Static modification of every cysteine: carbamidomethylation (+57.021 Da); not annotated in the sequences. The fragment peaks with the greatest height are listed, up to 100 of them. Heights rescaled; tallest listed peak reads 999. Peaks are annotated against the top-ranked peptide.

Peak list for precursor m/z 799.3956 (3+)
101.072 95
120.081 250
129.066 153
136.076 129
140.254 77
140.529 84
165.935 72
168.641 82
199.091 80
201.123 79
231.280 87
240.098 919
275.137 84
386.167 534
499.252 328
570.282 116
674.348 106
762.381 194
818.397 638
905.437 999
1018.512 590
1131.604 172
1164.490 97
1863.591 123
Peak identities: 674.348 [y7] | 818.397 [y9 +GS] | 905.437 [y10 +S] | 1018.512 [y11 +L] | 1131.604 [y12 +I] | 386.167 [b3 +[Acetyl]-SQQ] | 499.252 [b4 +L] | 570.282 [b5 +A] | 201.123 [y2-NH3] | 240.098 [b2-H2O] | 101.072 [Imm-Q] | 136.076 [Imm-Y]
Putative peptide: [Acetyl]-SQQLACTYASLILSGSGNVDAAK (90%)
Modified residues: acetylation on the N-terminus
Calculated monoisotopic mass: 2395.1689 Da
Mass error: -1.7 ppm
Bonds covered: 8 of 22
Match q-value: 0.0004
Source protein: 60S acidic ribosomal protein, putative (Tb05.1P6.710, Q57ZQ1)
Protein positions: 2-24
Species: Trypanosoma brucei
Measured neutral mass: 2395.165 Da

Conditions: The sample analysed here came from Trypanosoma brucei. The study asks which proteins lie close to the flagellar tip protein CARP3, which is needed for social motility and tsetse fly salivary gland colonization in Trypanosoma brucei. Cleaved with trypsin. MS/MS acquired on Q Exactive. The peak lists were processed by MaxQuant, which moves fragments of known charge to their 1+ m/z.